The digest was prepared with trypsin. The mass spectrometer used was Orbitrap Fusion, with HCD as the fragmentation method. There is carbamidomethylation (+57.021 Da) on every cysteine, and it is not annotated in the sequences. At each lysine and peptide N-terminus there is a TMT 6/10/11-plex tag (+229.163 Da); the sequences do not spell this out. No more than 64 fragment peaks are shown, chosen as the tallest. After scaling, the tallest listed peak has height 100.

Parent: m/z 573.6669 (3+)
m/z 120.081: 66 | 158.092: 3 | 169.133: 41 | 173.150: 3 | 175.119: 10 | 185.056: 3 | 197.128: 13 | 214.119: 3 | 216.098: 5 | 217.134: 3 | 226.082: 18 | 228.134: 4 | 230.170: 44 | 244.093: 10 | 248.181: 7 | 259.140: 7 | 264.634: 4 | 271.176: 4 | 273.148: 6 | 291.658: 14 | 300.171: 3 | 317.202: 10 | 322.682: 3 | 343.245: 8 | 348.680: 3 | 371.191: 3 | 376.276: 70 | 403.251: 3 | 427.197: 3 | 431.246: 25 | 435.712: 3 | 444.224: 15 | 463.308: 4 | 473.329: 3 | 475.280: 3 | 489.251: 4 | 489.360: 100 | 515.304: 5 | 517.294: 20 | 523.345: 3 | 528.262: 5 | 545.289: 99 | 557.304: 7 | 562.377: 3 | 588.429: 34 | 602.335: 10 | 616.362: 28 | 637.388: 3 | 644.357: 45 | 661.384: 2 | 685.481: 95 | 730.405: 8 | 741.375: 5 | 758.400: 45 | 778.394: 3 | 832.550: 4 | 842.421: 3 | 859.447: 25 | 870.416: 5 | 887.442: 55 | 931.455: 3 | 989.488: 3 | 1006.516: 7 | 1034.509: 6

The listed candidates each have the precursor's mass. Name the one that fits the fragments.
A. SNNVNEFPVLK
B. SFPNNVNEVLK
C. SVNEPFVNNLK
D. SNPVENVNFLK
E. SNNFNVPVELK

Choose A, SNNVNEFPVLK.

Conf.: 0.99
Labelled peaks: 489.36: y(2), 545.29: b(3), 685.48: y(4), 376.28: y(1), 120.08: imm F, 887.44: b(6), 644.36: b(4), 758.40: b(5), 230.17: whole tag, 169.13: internal PV-CO, 588.43: y(3), 616.36: a(4), 431.25: b(2), 859.45: a(6), 517.29: a(3), 226.08: internal NE-H2O, 197.13: internal PV, 317.20: b(1), 244.09: internal NE, 730.41: a(5), 343.25: y(4)²⁺, 1006.52: a(7), 1034.51: b(7), 870.42: b(6)-NH3, 528.26: b(3)-NH3, 216.10: internal NE-CO, 741.38: b(5)-NH3, 832.55: y(5), 403.25: a(2), 214.12: internal NV